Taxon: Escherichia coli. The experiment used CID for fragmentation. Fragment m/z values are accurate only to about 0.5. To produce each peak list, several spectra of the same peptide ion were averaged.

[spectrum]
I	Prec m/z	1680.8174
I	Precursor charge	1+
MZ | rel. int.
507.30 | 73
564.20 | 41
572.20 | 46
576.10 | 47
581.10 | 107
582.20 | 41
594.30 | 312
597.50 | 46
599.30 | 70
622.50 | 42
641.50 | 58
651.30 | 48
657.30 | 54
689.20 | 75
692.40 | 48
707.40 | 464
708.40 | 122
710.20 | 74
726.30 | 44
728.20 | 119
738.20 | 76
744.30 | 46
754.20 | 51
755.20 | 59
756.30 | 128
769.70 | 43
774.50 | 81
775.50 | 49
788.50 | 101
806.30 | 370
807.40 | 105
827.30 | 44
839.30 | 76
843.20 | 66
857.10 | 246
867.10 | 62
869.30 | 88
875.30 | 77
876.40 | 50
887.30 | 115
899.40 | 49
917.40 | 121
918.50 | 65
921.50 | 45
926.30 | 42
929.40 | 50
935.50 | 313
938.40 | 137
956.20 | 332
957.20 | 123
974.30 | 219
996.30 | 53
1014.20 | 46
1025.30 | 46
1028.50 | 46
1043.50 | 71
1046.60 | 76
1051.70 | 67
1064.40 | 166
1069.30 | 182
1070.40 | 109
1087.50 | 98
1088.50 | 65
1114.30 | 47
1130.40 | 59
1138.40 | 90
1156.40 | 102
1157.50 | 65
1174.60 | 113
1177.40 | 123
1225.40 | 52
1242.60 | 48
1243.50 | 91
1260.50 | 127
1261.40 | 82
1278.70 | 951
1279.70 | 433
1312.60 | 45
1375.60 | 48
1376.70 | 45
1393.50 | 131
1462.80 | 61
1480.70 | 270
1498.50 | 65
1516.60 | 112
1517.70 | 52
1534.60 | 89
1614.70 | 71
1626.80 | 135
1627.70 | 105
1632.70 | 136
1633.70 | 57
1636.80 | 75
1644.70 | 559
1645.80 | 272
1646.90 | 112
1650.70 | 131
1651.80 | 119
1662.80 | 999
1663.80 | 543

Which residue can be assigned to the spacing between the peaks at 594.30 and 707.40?
Delta = 113.10; match: leucine or isoleucine (L/I) (residue mass 113.08).

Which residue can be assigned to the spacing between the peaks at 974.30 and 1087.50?
Observed difference: 113.20. Matching residue: leucine or isoleucine (L/I). Residue mass: 113.08.

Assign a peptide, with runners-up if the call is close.
#1 SLSDTLEEVLSSSGEK - very high

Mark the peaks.
y6 594.30 | y7 707.40 | y8 806.30 | y9 935.50 | y10 1064.40 | y11 1177.40 | y12 1278.70 | y13 1393.50 | y14 1480.70 | b9 974.30 | b10 1087.50 | b11 1174.60 | b15 1534.60 | y8-H2O 788.50 | y9-H2O 917.40 | y12-H2O 1260.50 | b9-H2O 956.20 | b10-H2O 1069.30 | b11-H2O 1156.40 | b12-H2O 1243.50 | b15-H2O 1516.60 | p-H2O 1662.80 | y7 13C 708.40 | y8 13C 807.40 | y9-H2O 13C 918.50 | b9-H2O 13C 957.20 | b10-H2O 13C 1070.40 | b10 13C 1088.50 | b11-H2O 13C 1157.50 | y12-H2O 13C 1261.40 | y12 13C 1279.70 | b15-H2O 13C 1517.70

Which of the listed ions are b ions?
b9, b10, b11 and b15.

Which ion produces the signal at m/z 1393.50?
For m/z 1393.50, the assignment is y13: the last 13 residues (DTLEEVLSSSGEK), charge 1+.

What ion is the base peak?
The signal at m/z 1662.80 is annotated p-H2O: the whole peptide after loss of water.